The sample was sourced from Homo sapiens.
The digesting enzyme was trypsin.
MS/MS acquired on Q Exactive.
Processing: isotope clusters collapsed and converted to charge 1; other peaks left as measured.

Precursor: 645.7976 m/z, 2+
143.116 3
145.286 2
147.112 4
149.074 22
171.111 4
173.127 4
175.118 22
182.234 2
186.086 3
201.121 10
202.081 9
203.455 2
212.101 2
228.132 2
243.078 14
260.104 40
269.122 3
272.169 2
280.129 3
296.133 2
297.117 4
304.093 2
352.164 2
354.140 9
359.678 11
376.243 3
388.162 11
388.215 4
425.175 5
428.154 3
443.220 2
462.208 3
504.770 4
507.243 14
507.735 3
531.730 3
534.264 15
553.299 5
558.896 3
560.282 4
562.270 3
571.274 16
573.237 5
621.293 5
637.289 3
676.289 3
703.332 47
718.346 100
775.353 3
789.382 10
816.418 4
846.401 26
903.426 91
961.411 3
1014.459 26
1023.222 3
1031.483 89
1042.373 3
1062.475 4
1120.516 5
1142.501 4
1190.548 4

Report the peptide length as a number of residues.
Length: 12 residues.

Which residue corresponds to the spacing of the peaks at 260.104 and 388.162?
For a gap of 128.058, the match is glutamine (Q), with residue mass 128.059.

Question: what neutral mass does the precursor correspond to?
1289.581 Da = 2 × (m/z − 1.00728).

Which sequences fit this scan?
{"MQQGGAPSPFDR": "99%"}

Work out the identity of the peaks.
175.118 y1; 186.086 int(QG); 243.078 b2-NH3; 260.104 b2; 359.678 y6^2; 388.162 b3; 428.154 b4-NH3; 507.243 y10-H2O^2; 507.735 y10-NH3^2; 534.264 y4; 571.274 y11-H2O^2; 573.237 b6; 621.293 y5; 718.346 y6; 789.382 y7; 846.401 y8; 903.426 y9; 1014.459 y10-NH3; 1031.483 y10

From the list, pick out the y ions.
y1, y4, y5, y6, y7, y8, y9 and y10.

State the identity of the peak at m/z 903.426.
The peak at m/z 903.426 belongs to y9, i.e. the last 9 residues (GGAPSPFDR), charge 1+.

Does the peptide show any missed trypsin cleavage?
There are none.

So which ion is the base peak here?
m/z 718.346 corresponds to y6, i.e. the last 6 residues (PSPFDR), charge 1+.